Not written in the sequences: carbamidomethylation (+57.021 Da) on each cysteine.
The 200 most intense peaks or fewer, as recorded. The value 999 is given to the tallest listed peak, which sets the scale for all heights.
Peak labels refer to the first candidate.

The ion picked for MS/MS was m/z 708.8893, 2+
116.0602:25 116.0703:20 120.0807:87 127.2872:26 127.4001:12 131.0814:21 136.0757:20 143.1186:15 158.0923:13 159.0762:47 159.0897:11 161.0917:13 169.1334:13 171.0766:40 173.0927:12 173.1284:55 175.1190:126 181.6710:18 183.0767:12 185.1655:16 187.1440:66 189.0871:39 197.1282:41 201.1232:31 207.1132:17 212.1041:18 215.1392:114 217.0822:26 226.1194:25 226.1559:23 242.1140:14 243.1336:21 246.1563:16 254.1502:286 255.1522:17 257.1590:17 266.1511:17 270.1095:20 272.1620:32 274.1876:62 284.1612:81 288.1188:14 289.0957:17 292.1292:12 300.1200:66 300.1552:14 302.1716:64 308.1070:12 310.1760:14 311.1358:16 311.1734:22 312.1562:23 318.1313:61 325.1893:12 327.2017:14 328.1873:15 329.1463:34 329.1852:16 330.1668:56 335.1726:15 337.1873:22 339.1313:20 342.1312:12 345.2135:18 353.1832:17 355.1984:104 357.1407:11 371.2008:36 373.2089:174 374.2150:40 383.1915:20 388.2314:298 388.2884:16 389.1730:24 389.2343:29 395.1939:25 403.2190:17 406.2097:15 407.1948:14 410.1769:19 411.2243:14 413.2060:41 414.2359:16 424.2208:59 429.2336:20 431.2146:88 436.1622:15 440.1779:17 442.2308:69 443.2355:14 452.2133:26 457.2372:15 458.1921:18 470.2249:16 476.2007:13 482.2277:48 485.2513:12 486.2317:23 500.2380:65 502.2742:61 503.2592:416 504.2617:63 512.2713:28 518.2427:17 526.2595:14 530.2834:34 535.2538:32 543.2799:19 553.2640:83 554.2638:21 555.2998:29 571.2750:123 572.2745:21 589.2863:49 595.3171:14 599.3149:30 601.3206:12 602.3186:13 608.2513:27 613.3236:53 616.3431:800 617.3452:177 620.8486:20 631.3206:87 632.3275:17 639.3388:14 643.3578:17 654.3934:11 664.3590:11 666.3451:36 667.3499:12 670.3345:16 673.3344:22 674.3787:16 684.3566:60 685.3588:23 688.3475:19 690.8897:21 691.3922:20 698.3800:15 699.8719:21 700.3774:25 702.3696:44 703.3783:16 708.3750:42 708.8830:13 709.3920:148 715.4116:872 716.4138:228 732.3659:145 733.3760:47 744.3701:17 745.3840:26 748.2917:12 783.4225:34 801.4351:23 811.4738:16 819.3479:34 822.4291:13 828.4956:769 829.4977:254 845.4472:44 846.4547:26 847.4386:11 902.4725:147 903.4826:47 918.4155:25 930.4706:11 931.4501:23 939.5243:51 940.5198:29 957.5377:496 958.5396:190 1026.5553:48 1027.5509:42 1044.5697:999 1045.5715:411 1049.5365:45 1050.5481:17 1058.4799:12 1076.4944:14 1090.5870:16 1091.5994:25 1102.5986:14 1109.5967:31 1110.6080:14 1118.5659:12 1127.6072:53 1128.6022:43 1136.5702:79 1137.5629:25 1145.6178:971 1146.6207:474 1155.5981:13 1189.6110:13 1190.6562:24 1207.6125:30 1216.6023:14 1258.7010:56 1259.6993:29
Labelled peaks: 131.08 is a2; 158.09 is y1-NH3; 159.08 is b2; 161.09 is internal-TS-CO; 171.08 is internal-TS-H2O; 173.13 is internal-SI-CO; 175.12 is y1; 187.14 is internal-IT-CO; 189.09 is internal-TS; 197.13 is internal-IT-H2O; 201.12 is internal-SI; 215.14 is internal-IT; 217.08 is internal-SE; 243.13 is internal-EL; 254.15 is b3-H2O; 255.15 is b3-H2O isotope; 257.16 is y2-NH3; 272.16 is b3; 274.19 is y2; 284.16 is internal-SIT-H2O; 300.12 is internal-TSE-H2O; 302.17 is internal-SIT; 312.16 is internal-SEL-H2O; 318.13 is internal-TSE; 328.19 is internal-VLD; 329.15 is internal-DNV; 330.17 is internal-SEL; 345.21 is a4; 355.20 is b4-H2O; 371.20 is y3-NH3; 373.21 is b4; 388.23 is y3; 389.23 is y3 isotope; 429.23 is internal-SELV; 431.21 is internal-ITSE; 442.23 is b5-H2O; 443.24 is b5-H2O isotope; 485.25 is y4-H2O; 486.23 is y4-NH3; 503.26 is y4; 504.26 is y4 isotope; 571.28 is b6-H2O; 572.27 is b6-H2O isotope; 589.29 is b6; 599.31 is y5-NH3; 616.34 is y5; 617.35 is y5 isotope; 620.85 is y11-H2O^2; 664.36 is y12-H2O^2; 684.36 is b7-H2O; 685.36 is b7-H2O isotope; 698.38 is y6-NH3; 700.38 is precursor-NH3^2; 702.37 is b7; 703.38 is b7 isotope; 715.41 is y6; 716.41 is y6 isotope; 783.42 is b8-H2O; 801.44 is b8; 811.47 is y7-NH3; 828.50 is y7; 829.50 is y7 isotope; 939.52 is y8-H2O; 940.52 is y8-H2O isotope; 957.54 is y8; 958.54 is y8 isotope; 1026.56 is y9-H2O; 1027.55 is y9-H2O isotope; 1044.57 is y9; 1045.57 is y9 isotope; 1127.61 is y10-H2O; 1128.60 is y10-H2O isotope; 1145.62 is y10; 1146.62 is y10 isotope; 1258.70 is y11; 1259.70 is y11 isotope
Sequence: ASITSELVLDNVR
Posterior probability: 99%
PTMs: none | Formula: C60H105N17O22 | Calculated monoisotopic mass: 1415.7620 Da | Mass error: +1.4 ppm | Bond coverage: 11 of 12 | Neutral mass: 1415.764 Da
Probable co-eluting peptide: ATFCQPNVASFGLTEQQAR, charge 3, m/z 709.01; its peaks: 173.09 is b2; 246.16 is y2; 374.22 is y3; 502.27 is y4; 608.25 is b5; 631.32 is y5; 732.37 is y6; 819.35 is b7; 845.45 is y7; 902.47 is y8; 918.42 is b8; 1049.54 is y9; 1136.57 is y10; 1207.61 is y11

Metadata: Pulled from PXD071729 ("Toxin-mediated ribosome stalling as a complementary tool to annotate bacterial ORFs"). The sample under study is from Mycobacterium tuberculosis H37Rv. Proteins were digested with trypsin. The measurements were made on Orbitrap Eclipse.